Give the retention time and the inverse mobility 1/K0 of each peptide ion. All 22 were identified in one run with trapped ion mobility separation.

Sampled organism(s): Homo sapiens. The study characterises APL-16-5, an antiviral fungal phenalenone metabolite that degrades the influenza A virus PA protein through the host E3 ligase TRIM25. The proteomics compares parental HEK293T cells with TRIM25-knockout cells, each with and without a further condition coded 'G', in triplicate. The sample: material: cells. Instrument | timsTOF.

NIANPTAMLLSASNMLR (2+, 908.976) RT 83.5 min; 1/K0 = 1.131
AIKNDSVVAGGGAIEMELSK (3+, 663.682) RT 44.5 min; 1/K0 = 1.006
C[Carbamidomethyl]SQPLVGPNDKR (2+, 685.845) RT 9.9 min; 1/K0 = 0.989
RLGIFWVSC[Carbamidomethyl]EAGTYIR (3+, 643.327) RT 67.8 min; 1/K0 = 0.861
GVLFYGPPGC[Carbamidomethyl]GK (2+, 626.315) RT 44.1 min; 1/K0 = 0.931
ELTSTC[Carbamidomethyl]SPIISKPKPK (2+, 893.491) RT 17.4 min; 1/K0 = 1.115
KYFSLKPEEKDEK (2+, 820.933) RT 12.3 min; 1/K0 = 1.083
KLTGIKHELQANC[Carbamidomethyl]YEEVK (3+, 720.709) RT 19.9 min; 1/K0 = 0.932
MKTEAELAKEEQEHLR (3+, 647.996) RT 18.4 min; 1/K0 = 0.931
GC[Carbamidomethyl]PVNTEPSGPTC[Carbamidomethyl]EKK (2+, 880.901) RT 8.4 min; 1/K0 = 1.083
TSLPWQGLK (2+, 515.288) RT 48.8 min; 1/K0 = 0.857
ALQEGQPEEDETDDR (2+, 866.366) RT 11.6 min; 1/K0 = 1.068
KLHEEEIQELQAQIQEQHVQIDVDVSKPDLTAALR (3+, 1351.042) RT 65.3 min; 1/K0 = 1.292
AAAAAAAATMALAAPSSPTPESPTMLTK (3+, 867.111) RT 61.7 min; 1/K0 = 1.095
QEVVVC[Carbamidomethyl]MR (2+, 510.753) RT 23.6 min; 1/K0 = 0.863
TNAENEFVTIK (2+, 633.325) RT 34.0 min; 1/K0 = 0.944
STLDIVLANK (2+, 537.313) RT 45.9 min; 1/K0 = 0.878
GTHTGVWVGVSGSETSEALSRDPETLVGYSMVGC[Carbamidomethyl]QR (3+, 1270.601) RT 63.0 min; 1/K0 = 1.219
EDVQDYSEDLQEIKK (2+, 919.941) RT 37.6 min; 1/K0 = 1.137
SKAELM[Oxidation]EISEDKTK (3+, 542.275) RT 9.9 min; 1/K0 = 0.832
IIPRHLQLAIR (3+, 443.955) RT 32.3 min; 1/K0 = 0.852
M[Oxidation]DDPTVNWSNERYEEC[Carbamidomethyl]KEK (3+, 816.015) RT 22.6 min; 1/K0 = 0.968